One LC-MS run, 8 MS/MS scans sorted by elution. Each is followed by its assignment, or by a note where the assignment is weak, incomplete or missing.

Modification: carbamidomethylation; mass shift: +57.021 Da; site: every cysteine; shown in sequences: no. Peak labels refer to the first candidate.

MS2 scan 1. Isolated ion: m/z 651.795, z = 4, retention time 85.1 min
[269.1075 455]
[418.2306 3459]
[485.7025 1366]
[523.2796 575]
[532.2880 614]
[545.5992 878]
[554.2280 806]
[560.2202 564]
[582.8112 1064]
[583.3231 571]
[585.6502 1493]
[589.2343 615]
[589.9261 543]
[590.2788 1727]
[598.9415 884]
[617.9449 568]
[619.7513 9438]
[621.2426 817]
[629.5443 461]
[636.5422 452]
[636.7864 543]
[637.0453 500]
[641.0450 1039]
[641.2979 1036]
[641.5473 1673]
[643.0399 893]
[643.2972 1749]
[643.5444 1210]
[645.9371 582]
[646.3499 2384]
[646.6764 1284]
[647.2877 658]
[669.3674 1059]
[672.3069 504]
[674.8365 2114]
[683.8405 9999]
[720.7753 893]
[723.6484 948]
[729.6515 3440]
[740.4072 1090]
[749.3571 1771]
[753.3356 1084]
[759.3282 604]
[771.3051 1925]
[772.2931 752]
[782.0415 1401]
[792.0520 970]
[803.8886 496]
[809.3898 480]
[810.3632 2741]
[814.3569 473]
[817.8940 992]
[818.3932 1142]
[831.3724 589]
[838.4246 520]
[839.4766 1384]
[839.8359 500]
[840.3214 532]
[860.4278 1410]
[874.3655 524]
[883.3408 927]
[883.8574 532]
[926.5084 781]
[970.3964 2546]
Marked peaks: b13(2+) = 683.8405; y11(2+) = 619.7513; y4 = 418.2306; b20(3+) = 729.6515; y8 = 810.3632; y9 = 970.3964; b13-H2O(2+) = 674.8365; y14(2+) = 771.3051; b14(2+) = 749.3571; y6 = 590.2788; b8 = 839.4766; y9(2+) = 485.7025; b15(2+) iso1 = 818.3932; b7 = 740.4072; y7 = 753.3356; b11(2+) = 582.8112; b6 = 669.3674; b15(2+) = 817.8940; y16(2+) = 883.3408; y13(2+) = 720.7753; b16(3+) = 598.9415; b15(3+) = 545.5992; y10(2+) = 554.2280; b9 = 926.5084; p-H2O(4+) = 647.2877; y16(3+) = 589.2343; b10(2+) = 532.2880; y18(3+) = 645.9371; b10-H2O(2+) = 523.2796; b17(3+) = 617.9449; y15(3+) = 560.2202; b18(3+) = 672.3069; y15(2+) = 839.8359; MH internal = 269.1075
Peptide call: (carb)-AVGRLEAVSHTSDMHCGYGDSPSK (weak, 55%)

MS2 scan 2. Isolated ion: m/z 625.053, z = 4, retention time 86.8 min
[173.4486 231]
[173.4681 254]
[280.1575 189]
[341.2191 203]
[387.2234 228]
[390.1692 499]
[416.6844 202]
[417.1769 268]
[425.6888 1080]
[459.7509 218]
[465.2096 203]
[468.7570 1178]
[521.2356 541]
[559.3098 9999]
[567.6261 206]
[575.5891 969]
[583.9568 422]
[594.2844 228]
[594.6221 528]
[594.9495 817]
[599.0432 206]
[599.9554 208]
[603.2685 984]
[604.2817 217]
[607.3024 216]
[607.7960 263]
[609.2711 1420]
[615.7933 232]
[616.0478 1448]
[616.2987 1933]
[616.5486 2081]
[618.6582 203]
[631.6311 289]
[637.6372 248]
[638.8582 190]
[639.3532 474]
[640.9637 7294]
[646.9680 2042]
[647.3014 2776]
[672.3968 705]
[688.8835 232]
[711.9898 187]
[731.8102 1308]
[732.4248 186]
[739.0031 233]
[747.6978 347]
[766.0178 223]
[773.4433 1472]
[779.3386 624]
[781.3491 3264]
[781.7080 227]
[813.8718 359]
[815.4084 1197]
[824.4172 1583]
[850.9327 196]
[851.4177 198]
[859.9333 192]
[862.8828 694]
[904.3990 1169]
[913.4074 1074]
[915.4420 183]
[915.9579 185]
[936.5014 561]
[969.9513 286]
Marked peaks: y5 = 559.3098; b14(2+) = 781.3491; b17(3+) iso1 = 647.3014; b17(3+) = 646.9680; y14(2+) = 824.4172; y7 = 773.4433; b16(3+) = 609.2711; b13(2+) = 731.8102; y14-H2O(2+) = 815.4084; y8(2+) = 468.7570; b16-H2O(2+) = 904.3990; b8(2+) = 425.6888; b16(2+) = 913.4074; b15(3+) = 575.5891; y6 = 672.3968; b15(2+) = 862.8828; b7 = 779.3386; y8 = 936.5014; b14(3+) = 521.2356; b7(2+) = 390.1692; b17(2+) = 969.9513; b8-NH3(2+) = 417.1769; y7(2+) = 387.2234; y8-H2O(2+) = 459.7509; b4 = 465.2096; b8-H2O(2+) = 416.6844; y15-NH3(2+) = 851.4177; y15-H2O(2+) = 850.9327; y15(2+) = 859.9333; y5(2+) = 280.1575; y16-H2O(2+) = 915.4420
Peptide call: HTPEGQEAPDRDEVYTIPN(deam)SLK (strong, 85%)

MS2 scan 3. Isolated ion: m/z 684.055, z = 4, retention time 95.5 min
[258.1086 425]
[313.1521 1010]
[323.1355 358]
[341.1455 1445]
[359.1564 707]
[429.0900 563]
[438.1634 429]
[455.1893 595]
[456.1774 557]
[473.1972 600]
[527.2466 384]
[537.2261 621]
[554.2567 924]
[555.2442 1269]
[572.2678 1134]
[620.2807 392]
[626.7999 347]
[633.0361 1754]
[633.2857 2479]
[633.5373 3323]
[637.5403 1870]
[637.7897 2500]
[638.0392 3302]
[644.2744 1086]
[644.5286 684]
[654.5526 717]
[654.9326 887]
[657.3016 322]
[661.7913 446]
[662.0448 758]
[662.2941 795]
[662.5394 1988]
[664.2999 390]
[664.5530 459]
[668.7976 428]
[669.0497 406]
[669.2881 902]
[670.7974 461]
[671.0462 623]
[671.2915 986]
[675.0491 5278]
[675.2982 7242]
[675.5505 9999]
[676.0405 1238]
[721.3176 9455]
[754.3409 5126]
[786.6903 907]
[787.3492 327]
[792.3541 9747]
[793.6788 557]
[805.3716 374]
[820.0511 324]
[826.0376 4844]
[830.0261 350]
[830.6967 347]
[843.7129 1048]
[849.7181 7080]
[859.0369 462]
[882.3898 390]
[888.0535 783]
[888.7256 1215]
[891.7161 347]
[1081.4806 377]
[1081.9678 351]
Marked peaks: y19(3+) = 792.3541; y17(3+) = 721.3176; y21(3+) = 849.7181; y18(3+) = 754.3409; y20(3+) = 826.0376; y21(4+) iso2 = 638.0392; y21(4+) iso1 = 637.7897; y5-NH3 = 633.2857; y21(4+) = 637.5403; b4-H2O = 341.1455; b6-NH3 = 555.2442; b6 = 572.2678; b6-H2O = 554.2567; b7-NH3 = 669.2881; y22(3+) = 888.0535; b4 = 359.1564; b5 = 473.1972; b5-H2O = 455.1893; b5-NH3 = 456.1774; b3 = 258.1086; y17(2+) = 1081.4806; y13(2+) = 805.3716
Peptide call: ADATNVNN(deam)WHWTERDASNWSTEK (very weak, 35%) or ADATNVN(deam)NWHWTERDASNWSTEK (very weak, 25%) or ADATNVNNWHWTERDASN(deam)WSTEK (very weak, 20%)

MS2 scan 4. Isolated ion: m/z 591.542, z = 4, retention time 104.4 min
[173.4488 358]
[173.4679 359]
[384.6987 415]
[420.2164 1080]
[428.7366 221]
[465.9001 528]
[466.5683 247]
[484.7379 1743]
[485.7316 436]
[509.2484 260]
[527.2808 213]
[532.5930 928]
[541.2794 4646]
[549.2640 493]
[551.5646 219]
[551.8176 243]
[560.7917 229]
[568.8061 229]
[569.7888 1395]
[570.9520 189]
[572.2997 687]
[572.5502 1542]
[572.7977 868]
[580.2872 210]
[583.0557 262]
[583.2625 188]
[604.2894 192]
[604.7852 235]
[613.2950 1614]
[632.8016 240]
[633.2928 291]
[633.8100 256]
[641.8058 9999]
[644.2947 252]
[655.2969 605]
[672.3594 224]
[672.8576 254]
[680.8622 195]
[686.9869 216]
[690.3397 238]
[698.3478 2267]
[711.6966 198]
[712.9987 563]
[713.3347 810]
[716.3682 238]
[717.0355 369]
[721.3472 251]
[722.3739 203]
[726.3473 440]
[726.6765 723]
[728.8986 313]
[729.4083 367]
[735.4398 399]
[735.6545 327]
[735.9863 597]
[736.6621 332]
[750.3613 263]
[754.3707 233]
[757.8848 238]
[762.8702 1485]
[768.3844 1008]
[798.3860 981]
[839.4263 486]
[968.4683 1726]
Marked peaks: y12(2+) = 641.8058; b9(2+) = 541.2794; y13(2+) = 698.3478; b8(2+) = 484.7379; b8 = 968.4683; y11(2+) = 613.2950; y14(2+) = 762.8702; b10(2+) = 569.7888; b7(2+) = 420.2164; b6 = 768.3844; y15(2+) = 798.3860; y15(3+) = 532.5930; b5 = 655.2969; y13(3+) = 465.9001; y10(2+) = 549.2640; b7 = 839.4263; b6(2+) = 384.6987; y12-NH3(2+) = 633.2928; y12-H2O(2+) = 632.8016; y11-NH3(2+) = 604.7852; b10-H2O(2+) = 560.7917; y11-H2O(2+) = 604.2894
Peptide call: HPCFIIAEIGQN(deam)HQGDIDVAK (moderate, 65%) or HPCFIIAEIGQNHQ(deam)GDIDVAK (very weak, 10%)

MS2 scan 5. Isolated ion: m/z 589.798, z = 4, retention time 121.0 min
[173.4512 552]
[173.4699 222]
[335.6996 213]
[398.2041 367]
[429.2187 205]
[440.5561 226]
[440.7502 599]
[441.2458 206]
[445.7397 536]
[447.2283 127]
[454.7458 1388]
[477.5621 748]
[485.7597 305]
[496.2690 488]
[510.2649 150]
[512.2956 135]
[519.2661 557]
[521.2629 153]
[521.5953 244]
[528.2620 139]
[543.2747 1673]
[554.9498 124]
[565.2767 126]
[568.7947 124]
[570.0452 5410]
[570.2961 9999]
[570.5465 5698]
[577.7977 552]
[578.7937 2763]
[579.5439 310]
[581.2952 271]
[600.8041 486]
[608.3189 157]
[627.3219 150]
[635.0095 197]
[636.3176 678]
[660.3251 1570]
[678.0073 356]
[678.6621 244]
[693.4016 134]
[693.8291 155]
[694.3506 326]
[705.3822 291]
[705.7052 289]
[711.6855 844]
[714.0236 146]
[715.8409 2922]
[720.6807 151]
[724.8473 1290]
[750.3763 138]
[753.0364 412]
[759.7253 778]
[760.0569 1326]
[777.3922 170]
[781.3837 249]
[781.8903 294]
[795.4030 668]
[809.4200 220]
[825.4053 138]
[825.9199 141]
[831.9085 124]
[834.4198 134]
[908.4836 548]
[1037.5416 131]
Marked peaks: y12-H2O(2+) = 715.8409; y10(2+) = 578.7937; y9(2+) = 543.2747; y11(2+) = 660.3251; b8(2+) = 454.7458; y12(2+) = 724.8473; b11(2+) = 636.3176; b7 = 795.4030; b9(2+) = 519.2661; b8 = 908.4836; b8-H2O(2+) = 445.7397; b10(2+) = 600.8041; y19(3+) = 753.0364; b7(2+) = 398.2041; b6 = 694.3506; y8(2+) = 485.7597; y13(2+) iso1 = 781.8903; y13(2+) = 781.3837; y13(3+) iso1 = 521.5953; y11(3+) = 440.5561; y7(2+) = 429.2187; b7-H2O = 777.3922; b12(2+) = 693.8291; y13(3+) = 521.2629; y18(3+) = 720.6807; b11-H2O(2+) = 627.3219; b9-H2O(2+) = 510.2649; b13(2+) = 750.3763; y4 = 512.2956; b9 = 1037.5416; y14(3+) = 554.9498; y14(2+) = 831.9085
Peptide call: VPRPEDTLT(fo)YADLDMVHLSR (strong, 90%)

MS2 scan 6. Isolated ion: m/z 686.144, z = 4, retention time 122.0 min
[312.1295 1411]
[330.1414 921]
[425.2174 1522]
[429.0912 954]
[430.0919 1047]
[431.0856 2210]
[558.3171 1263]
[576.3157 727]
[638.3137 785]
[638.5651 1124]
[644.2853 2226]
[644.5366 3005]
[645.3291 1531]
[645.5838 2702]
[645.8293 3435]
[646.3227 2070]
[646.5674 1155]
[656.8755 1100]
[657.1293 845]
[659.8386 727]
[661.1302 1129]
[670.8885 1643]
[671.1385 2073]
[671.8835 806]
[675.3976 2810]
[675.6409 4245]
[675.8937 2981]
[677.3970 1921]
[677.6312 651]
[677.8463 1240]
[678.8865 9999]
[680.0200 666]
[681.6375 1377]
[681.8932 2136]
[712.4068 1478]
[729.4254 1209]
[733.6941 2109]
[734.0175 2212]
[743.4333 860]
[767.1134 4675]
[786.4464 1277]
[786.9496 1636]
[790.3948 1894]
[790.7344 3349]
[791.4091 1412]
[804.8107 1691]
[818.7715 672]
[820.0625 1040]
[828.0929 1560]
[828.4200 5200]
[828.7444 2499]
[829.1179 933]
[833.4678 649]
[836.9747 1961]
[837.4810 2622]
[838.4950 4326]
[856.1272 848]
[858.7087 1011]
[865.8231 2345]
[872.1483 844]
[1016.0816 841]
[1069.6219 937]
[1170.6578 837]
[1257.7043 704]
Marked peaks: y11(2+) = 678.8865; y19(3+) = 767.1134; y21(3+) = 838.4950; y14(2+) iso1 = 837.4810; b22(3+) = 865.8231; p-NH3(4+) = 681.8932; y14(2+) = 836.9747; y17(3+) = 677.3970; y20(3+) = 804.8107; y13(2+) iso1 = 786.9496; b4-H2O = 425.2174; b6 = 712.4068; b3-H2O = 312.1295; p-H2O(4+) = 681.6375; y13(2+) = 786.4464; y14(3+) = 558.3171; y18(3+) = 729.4254; b9 = 1069.6219; b3 = 330.1414; b10 = 1170.6578; b11 = 1257.7043
Peptide call: (carb)-GQTLLRPFITSKPPVQYRNELIK (very weak, 35%)

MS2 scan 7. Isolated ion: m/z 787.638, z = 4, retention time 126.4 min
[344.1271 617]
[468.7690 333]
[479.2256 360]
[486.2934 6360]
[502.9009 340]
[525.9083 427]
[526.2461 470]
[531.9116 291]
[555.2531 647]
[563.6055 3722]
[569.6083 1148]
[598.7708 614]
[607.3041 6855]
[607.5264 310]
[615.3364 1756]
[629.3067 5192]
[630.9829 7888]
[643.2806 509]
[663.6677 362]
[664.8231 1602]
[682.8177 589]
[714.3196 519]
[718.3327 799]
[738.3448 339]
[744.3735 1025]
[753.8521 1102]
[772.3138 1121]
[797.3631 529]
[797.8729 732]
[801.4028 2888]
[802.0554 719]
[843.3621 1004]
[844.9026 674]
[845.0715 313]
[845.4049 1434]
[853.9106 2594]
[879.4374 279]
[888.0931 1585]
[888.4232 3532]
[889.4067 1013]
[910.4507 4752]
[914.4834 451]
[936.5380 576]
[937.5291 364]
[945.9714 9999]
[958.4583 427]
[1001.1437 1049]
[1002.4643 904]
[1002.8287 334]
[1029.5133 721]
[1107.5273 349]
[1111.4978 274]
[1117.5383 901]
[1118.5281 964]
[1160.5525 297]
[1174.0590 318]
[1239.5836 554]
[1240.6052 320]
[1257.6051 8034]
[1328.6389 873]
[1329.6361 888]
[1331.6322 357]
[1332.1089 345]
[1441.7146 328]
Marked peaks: b20(2+) = 945.9714; y11 = 1257.6051; b20(3+) = 630.9829; b19(3+) = 607.3041; y4 = 486.2934; y11(2+) = 629.3067; b19(2+) = 910.4507; b27(3+) iso1 = 888.4232; y7 = 801.4028; b18(2+) = 853.9106; y5 = 615.3364; y12(2+) = 664.8231; b27(3+) = 888.0931; b18-NH3(2+) = 845.4049; b18(3+) = 569.6083; b16(2+) = 753.8521; b30(3+) = 1001.1437; y6 = 744.3735; b23(2+) = 1117.5383; y12 iso1 = 1329.6361; y12 = 1328.6389; b15(2+) = 718.3327; y9 = 1029.5133; b25(3+) = 802.0554; b18-H2O(2+) = 844.9026; b11(2+) = 555.2531; PMD internal = 344.1271; b12(2+) = 598.7708; b14(2+) = 682.8177; y11-H2O = 1239.5836; b17(2+) = 797.3631; PMDLGE internal = 643.2806; y8 = 914.4834; b15(3+) = 479.2256; b27(2+) = 1331.6322; b16(3+) = 502.9009; y13 = 1441.7146; b24(2+) = 1174.0590; b26(3+) = 845.0715; y10 = 1160.5525; b17(3+) = 531.9116
Peptide call: HGSAGN(deam)GRELESPAAASLLAPMDLGEEPLEK (moderate, 80%)

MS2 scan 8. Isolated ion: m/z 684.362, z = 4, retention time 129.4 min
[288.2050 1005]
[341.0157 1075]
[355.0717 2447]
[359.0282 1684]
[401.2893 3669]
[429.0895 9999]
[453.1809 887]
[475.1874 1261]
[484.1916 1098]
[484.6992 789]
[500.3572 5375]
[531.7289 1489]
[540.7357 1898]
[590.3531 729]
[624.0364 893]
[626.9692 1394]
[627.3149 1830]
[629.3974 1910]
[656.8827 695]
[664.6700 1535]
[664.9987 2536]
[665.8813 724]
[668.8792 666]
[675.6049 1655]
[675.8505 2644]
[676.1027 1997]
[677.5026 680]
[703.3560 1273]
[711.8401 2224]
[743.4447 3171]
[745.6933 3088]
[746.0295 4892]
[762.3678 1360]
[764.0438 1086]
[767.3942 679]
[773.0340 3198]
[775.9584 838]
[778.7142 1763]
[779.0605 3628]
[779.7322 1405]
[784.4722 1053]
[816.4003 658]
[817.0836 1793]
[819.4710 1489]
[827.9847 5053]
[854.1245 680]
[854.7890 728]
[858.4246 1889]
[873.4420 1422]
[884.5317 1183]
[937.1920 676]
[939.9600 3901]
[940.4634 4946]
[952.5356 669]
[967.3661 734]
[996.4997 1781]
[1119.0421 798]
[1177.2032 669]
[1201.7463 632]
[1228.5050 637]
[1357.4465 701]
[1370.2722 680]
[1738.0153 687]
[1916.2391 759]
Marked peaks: y4 = 500.3572; y14(2+) = 827.9847; b16(2+) iso1 = 940.4634; b19(3+) iso1 = 746.0295; b16(2+) = 939.9600; y3 = 401.2893; y6 = 743.4447; b19(3+) = 745.6933; b17(3+) iso1 = 664.9987; b12(2+) = 711.8401; y5 = 629.3974; b9(2+) = 540.7357; b15(2+) = 858.4246; b17(2+) = 996.4997; b20(3+) = 778.7142; b17(3+) = 664.6700; b9-H2O(2+) = 531.7289; y14-NH3(2+) = 819.4710; b16(3+) = 626.9692; b8-H2O(2+) = 475.1874; y15(2+) = 884.5317; b8(2+) = 484.1916; y13(2+) = 784.4722; y2 = 288.2050; y13-NH3(2+) = 775.9584; b8 = 967.3661; y11(2+) = 656.8827; b21(3+) = 816.4003
Peptide call: SN(deam)RNDDYTLSVRPPVYLNEVILR (weak, 50%) or SNRN(deam)DDYTLSVRPPVYLNEVILR (weak, 45%)

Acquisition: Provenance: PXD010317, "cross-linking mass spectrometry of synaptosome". Sample source (organism): Mus musculus. Sample conditions: run type: fraction series; strain: C57BL/6; material: cerebellum; extract: synaptosome fraction; treatment: DSSO cross-linking; fraction: SCX fraction 18. Digestion enzyme: trypsin. For these measurements the instrument was LTQ Orbitrap Elite and fragmentation was done by CID.